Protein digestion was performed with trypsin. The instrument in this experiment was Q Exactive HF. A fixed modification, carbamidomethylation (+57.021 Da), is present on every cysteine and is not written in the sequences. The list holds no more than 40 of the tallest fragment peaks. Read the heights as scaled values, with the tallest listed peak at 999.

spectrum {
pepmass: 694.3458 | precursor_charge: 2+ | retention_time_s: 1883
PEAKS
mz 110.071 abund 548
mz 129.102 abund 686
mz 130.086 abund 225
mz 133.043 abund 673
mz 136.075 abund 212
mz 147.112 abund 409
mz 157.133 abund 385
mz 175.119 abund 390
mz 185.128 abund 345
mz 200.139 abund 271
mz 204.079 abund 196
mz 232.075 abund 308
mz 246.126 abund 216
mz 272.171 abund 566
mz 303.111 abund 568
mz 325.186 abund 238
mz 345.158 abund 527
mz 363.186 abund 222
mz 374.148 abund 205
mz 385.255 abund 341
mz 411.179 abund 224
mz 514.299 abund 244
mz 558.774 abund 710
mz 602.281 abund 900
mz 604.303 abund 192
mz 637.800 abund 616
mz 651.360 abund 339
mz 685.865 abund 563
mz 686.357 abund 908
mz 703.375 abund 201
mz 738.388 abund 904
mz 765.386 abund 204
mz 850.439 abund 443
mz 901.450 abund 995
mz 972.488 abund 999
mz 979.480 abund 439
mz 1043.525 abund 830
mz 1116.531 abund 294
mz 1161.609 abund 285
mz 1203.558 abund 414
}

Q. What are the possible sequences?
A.
#1 IACAAYSHELPR (confidence 99%)

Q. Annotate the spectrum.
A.
y1	175.119
y2	272.171
y3	385.255
y4	514.299
y5	651.360
y6	738.388
y7	901.450
y8	972.488
y9	1043.525
y10	1203.558
y10++	602.281
y11++	637.800
b2	185.128
b3	345.158
a2	157.133
internal-AC-CO	204.079
internal-AC	232.075
internal-ACA	303.111
internal-ACAA	374.148
imm(H)	110.071
imm(C(cam))	133.043
imm(Y)	136.075

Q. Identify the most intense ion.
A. m/z: 972.488 | Ion: y8 | Description: the last 8 residues (AYSHELPR), charge 1+

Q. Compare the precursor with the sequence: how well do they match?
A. The calculated m/z is 694.3430, so the error is +4.1 ppm.

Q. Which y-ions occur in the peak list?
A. y1, y2, y3, y4, y5, y6, y7, y8, y9, y10 and y11.

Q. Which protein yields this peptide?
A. Large ribosomal subunit protein uL18 (A0A7M7GB40), residues 74 to 85.